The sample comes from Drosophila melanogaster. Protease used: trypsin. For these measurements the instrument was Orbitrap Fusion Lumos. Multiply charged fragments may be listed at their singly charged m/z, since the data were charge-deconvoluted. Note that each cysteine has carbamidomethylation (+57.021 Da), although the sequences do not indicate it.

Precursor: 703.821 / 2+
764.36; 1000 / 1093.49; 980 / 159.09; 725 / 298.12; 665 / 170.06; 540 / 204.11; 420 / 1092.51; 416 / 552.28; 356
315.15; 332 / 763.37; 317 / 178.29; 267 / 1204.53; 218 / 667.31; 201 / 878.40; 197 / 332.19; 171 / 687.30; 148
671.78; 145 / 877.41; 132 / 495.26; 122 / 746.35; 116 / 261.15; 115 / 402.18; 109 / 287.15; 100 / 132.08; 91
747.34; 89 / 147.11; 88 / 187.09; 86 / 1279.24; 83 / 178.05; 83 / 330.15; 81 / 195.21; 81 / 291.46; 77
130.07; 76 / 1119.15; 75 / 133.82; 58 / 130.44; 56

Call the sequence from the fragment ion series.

The neutral mass of the precursor (m/z 703.821, 2+) is 1405.627 Da.

In the y series, reading runs from the C-terminus and begins at water plus a proton (19.018):
y1 147.11: +128.09 = K
y2 261.15: +114.04 = N
y3 332.19: +71.04 = A
y4 495.26: +163.07 = Y
y5 552.28: +57.02 = G
y7 763.37: +211.09 = possibly N + P (order not shown)
y8 877.41: +114.04 = N
y10 1092.51: +215.10 = possibly N + T, or Q + S (order not shown)
Mass difference, last y ion to MH+: 314.12 = possibly Q + W (order not shown)

Series: b; read from: N-terminus; start: a proton (1.007):
b2 315.15: +314.14 = possibly Q + W (order not shown)
b3 402.18: +87.03 = S

The complement of y 877.41 lies 128.05 from b 402.18: Q

From these steps alone: {314.14}SQN{211.09}GYANK.

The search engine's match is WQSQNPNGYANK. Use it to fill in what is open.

Gap 314.14 -> WQ (314.138)
Gap 211.09 -> PN (211.096)
Total: 1405.637 Da calculated, 1405.627 Da from the precursor.

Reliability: probable
Fragment annotation: y1 147.11, immonium W 159.09, y2 261.15, a2 287.15, b2-NH3 298.12, b2 315.15, y3 332.19, b3 402.18, y4 495.26, y5 552.28, y7-NH3 746.35, y7 763.37, y8 877.41, y10 1092.51